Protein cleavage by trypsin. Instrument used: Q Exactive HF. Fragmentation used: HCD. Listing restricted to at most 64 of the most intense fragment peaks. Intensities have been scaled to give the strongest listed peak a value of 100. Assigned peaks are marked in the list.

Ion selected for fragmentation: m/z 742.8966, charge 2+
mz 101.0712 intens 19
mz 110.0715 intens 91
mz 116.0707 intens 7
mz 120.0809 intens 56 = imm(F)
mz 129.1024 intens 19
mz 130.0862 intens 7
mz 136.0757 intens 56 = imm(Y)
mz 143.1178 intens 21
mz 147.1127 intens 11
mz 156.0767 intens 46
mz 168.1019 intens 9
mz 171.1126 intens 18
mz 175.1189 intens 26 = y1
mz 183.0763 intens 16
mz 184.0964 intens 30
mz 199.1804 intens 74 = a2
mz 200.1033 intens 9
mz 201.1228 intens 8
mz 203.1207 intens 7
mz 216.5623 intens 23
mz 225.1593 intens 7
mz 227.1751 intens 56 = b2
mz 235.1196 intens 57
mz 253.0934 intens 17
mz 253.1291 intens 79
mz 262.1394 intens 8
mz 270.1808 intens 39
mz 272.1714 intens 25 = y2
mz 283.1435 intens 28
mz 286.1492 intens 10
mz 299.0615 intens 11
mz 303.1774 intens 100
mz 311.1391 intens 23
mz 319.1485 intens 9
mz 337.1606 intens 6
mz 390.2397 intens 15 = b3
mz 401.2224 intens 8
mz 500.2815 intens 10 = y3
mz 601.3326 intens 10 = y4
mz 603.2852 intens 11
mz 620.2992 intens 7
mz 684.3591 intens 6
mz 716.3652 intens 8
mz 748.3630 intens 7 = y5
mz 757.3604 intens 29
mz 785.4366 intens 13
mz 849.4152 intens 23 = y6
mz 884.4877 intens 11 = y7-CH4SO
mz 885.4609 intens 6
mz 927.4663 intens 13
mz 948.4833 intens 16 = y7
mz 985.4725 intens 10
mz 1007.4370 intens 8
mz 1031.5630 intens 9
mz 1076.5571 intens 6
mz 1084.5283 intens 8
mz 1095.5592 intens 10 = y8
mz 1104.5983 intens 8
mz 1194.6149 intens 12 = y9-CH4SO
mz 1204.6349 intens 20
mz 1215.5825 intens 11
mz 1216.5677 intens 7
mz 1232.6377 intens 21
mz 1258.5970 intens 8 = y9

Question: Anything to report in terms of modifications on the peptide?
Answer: Yes. Present: oxidation on M7 and succinylation on K9.

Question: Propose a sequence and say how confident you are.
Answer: IIYFVTM[Oxidation]TK[Succinyl]PR
Probability correct: 99%

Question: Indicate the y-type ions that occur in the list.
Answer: y1, y2, y3, y4, y5, y6, y7, y8 and y9.